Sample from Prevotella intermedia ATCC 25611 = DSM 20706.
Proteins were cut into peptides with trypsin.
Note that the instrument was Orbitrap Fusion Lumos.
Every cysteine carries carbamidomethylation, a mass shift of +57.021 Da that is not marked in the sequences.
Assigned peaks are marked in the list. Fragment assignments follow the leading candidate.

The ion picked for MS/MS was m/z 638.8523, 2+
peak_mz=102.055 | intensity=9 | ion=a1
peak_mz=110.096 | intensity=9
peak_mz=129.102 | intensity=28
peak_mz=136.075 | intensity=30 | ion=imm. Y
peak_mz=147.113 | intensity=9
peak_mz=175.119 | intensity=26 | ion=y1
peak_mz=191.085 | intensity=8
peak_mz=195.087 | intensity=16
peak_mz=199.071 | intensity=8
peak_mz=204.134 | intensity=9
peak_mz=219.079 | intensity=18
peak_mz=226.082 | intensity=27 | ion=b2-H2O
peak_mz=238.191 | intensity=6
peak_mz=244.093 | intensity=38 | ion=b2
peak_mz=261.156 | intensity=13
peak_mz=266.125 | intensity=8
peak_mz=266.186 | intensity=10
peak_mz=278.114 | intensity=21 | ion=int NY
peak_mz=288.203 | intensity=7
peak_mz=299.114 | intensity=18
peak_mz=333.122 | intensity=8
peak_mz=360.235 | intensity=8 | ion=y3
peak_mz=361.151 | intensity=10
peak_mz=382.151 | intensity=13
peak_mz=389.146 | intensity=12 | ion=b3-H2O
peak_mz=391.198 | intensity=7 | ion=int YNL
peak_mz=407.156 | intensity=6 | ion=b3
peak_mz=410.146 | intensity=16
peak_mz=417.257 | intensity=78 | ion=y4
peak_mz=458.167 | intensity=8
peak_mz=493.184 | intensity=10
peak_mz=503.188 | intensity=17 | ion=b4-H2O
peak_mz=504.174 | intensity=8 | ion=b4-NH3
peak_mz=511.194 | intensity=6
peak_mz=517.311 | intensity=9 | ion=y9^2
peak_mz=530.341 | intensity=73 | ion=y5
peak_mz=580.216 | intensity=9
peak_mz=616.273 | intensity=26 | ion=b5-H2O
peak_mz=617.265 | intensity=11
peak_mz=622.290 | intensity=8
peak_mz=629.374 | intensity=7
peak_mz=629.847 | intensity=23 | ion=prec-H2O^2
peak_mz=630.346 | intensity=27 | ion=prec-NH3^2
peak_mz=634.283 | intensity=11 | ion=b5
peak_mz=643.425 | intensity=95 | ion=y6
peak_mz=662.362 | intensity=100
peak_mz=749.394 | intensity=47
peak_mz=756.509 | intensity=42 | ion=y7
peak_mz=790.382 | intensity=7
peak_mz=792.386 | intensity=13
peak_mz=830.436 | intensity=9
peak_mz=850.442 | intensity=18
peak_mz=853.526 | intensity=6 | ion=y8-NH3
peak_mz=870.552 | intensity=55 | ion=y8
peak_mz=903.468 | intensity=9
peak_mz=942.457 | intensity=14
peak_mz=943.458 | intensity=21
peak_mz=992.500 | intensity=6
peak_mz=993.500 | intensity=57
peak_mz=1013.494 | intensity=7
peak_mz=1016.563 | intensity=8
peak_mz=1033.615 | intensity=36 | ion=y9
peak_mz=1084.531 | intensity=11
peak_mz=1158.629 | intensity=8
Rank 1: ENYNLLIGGKR [confident]
PTMs: none | Chemical formula: C56H93N17O17 | Precursor mass error: -2.7 ppm | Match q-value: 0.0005 | Peptide ends: one end was not made by the enzyme